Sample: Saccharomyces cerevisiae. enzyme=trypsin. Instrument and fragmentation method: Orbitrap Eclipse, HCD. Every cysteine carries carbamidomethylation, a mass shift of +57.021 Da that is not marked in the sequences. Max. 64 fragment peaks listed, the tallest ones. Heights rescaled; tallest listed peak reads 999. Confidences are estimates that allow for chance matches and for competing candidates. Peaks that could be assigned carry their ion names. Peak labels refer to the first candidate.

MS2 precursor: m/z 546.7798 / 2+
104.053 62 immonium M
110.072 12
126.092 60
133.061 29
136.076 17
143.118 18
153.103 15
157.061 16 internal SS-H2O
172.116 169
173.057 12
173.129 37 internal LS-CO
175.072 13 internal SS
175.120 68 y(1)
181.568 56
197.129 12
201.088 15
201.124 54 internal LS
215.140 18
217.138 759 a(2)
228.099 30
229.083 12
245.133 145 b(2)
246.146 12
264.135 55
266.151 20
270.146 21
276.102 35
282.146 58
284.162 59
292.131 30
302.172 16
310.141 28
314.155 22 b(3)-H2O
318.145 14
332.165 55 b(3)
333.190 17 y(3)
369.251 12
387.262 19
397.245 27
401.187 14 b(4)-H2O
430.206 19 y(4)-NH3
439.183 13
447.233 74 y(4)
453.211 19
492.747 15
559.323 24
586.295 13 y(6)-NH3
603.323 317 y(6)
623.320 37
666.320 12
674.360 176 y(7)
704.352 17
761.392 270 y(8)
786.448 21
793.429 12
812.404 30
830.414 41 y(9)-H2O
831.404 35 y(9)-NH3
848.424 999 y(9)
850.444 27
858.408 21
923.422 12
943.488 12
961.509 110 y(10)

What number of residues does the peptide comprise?
The peptide has 11 residues.

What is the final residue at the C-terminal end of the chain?
Arginine (R).

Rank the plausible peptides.
MLSSAGVNSAR
Confidence in the match: 99%

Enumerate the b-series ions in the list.
b2 and b3.

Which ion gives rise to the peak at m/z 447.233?
The identity of the m/z 447.233 peak is y(4): the last 4 residues (NSAR), charge 1+.

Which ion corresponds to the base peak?
For m/z 848.424, the assignment is y(9): the last 9 residues (SSAGVNSAR), charge 1+.

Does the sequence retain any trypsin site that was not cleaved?
Zero.